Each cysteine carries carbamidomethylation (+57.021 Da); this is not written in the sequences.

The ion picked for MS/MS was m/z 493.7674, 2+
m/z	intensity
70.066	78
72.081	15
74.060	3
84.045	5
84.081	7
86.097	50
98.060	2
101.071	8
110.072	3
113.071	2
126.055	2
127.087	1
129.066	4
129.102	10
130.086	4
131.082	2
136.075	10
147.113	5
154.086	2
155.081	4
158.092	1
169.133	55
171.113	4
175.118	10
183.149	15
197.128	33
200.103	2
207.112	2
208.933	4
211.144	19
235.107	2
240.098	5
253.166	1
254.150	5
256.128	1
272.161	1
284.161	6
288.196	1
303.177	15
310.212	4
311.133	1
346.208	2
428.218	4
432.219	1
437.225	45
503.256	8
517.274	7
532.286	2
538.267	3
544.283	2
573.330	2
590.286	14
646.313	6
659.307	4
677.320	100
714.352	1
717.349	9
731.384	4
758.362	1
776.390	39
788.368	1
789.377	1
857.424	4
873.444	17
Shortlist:
  IPVSSAEQR: 99%
PTMs: none
Monoisotopic mass: 985.5193 Da
Precursor error: +1.0 ppm
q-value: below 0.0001
Order taken from the database: none
Annotation:
y1	175.118
y2	303.177
y3	432.219
y4	503.256
y5	590.286
y6	677.320
y7	776.390
y8	873.444
y8(2+)	437.225
b2	211.144
b3	310.212
y1-NH3	158.092
y6-H2O	659.307
y8-H2O(2+)	428.218
a2	183.149
int PV-CO	169.133
int PV	197.128
int PVS	284.161
P immonium	70.066
V immonium	72.081
E-H2O immonium	84.045
L/I immonium	86.097
Q immonium	101.071
Apparently also in the isolation window: ASLAEGSPTR (2+), giving b3 272.161, y5 517.274, y6 646.313, y7 717.349

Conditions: The origin of the sample is Amycolatopsis mediterranei S699. Experimental condition: material: cells. The sample was digested using trypsin. The data come from Q Exactive.